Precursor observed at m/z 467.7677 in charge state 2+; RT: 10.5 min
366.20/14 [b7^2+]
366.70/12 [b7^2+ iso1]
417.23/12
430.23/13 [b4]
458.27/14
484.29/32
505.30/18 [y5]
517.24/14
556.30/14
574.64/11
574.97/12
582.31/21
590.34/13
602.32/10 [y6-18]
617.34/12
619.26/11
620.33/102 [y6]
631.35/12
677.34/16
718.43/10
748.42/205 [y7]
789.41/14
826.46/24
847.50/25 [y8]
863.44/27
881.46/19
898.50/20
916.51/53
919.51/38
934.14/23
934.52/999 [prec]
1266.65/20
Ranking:
#1 SVKDSLTGK	near certain, 99%
Modified residues: none
Molecular formula: C39H71N11O15
Calculated mass: 933.5131 Da
Bond coverage: 5 of 8
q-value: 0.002
Protein's organism: Homo sapiens
Order not shown by the fragments: S5-T7, G8-K9

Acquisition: Source species: Homo sapiens. Sample conditions: material: pancreatic islets; clinical group: non-diabetic donor; treatment: none (untreated); extract: HLA class I-bound peptides (W6/32 immunoprecipitation). These peptides were analyzed without prior protease digestion. MS/MS acquired on timsTOF SCP.